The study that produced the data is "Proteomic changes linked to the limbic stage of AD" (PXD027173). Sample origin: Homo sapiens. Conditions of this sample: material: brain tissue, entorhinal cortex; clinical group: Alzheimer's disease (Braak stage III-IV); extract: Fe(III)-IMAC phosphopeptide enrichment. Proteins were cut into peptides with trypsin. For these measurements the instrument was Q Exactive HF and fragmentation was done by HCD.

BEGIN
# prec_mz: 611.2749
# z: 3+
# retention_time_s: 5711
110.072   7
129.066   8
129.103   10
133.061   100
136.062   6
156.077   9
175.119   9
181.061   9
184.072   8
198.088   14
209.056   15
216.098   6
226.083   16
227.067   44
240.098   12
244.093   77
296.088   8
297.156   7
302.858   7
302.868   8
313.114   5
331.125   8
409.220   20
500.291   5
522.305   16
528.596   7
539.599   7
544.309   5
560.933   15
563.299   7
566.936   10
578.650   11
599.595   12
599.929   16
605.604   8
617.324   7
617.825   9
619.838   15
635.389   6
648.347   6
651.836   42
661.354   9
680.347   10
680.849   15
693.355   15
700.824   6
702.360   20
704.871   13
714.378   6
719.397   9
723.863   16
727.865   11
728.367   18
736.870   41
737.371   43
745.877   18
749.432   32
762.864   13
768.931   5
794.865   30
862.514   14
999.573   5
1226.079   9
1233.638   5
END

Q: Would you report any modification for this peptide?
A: Yes, namely phosphorylation on S5 and oxidation on M6.

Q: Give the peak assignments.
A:
- 175.12: y1 +R
- 409.22: y3 +FS
- 522.31: y4 +L
- 635.39: y5 +L
- 749.43: y6 +N
- 862.51: y7 +I
- 999.57: y8 +H
- 500.29: y8^2
- 1233.64: y10 +M(ox)S
- 617.32: y10^2
- 700.82: y11^2 +S(ph)
- 794.87: y13^2 +ST
- 244.09: b2 +DQ
- 331.13: b3 +S
- 651.84: y11-H3PO4^2
- 702.36: y12-H3PO4^2
- 745.88: y13-H3PO4^2
- 762.86: y13-CH4SO^2
- 226.08: b2-H2O
- 227.07: b2-NH3
- 313.11: b3-H2O
- 216.10: a2
- 605.60: prec-NH3^3
- 110.07: immonium H
- 617.83: y10^2+i

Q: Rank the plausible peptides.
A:
#1 DQSTS(ph)M(ox)SHINLLFSR | 0.95